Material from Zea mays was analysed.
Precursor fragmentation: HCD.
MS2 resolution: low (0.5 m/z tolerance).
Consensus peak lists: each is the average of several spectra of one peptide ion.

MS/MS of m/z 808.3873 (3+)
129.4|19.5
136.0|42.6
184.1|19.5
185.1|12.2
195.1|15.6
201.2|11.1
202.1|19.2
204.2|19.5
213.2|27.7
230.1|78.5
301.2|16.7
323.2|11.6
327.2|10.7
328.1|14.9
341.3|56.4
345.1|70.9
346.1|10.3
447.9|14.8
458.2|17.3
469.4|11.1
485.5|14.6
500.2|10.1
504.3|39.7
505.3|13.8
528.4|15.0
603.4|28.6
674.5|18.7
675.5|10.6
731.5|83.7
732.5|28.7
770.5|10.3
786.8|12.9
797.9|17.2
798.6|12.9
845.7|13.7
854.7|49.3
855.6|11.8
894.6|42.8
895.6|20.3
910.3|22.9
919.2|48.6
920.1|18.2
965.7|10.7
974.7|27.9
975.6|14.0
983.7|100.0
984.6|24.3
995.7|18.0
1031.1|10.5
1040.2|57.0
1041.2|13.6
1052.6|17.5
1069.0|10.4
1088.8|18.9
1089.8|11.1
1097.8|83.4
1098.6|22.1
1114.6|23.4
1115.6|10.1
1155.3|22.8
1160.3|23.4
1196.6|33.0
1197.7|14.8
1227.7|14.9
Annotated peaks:
mz,ion
204.2,y2
341.3,y3
504.3,y4
603.4,y5
674.5,y6
731.5,y7
894.6,y8
447.9,y8^2
995.7,y9
1052.6,y10
1196.6,y12
797.9,y15^2
854.7,y16^2
919.2,y17^2
983.7,y18^2
1040.2,y19^2
1097.8,y20^2
1155.3,y21^2
230.1,b2
345.1,b3
458.2,b4
1114.6,b9
1227.7,b10
323.2,y3-H2O
974.7,y18-H2O^2
1031.1,y19-H2O^2
1088.8,y20-H2O^2
213.2,b2-NH3
327.2,b3-H2O
202.1,a2
136.0,Imm-Y
505.3,y4 13C
675.5,y6 13C
732.5,y7 13C
895.6,y8 13C
1115.6,b9 13C
1197.7,y12 13C
Leading candidate: NDDLEEIRELGSGTYGAVYHGK
Match confidence: very strong
Calculated monoisotopic mass: 2422.1401 Da
Explained intensity: 75%
Cleavages seen: 18 of 21